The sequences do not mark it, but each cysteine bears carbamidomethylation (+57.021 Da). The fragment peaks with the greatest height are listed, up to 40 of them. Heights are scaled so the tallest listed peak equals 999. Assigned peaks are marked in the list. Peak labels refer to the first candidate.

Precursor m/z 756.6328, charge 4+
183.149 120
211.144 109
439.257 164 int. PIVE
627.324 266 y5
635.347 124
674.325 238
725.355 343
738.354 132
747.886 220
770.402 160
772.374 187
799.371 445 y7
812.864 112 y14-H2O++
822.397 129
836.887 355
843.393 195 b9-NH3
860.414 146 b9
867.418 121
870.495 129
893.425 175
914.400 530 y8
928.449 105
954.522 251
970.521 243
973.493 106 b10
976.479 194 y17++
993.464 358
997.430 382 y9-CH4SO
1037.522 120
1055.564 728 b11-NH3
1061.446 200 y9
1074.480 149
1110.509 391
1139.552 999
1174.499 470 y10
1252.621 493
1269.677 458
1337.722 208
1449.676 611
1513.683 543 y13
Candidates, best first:
  YAAIAQNAGLVPIVEPEILM[Oxidation]DGDHSIDR, 0.90
Modified residues: oxidation on M20 | Elemental formula: C132H211N35O44S | Monoisotopic mass: 3022.5070 Da | Precursor error: -1.6 ppm | Share of listed intensity explained: 39% | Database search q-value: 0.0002 | Measured neutral mass: 3022.502 Da

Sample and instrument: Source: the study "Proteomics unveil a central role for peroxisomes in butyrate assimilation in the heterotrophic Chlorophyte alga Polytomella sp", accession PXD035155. Source organism: Polytomella sp. SAG 198.80. Digestion was done with trypsin. Acquisition instrument: Q Exactive HF.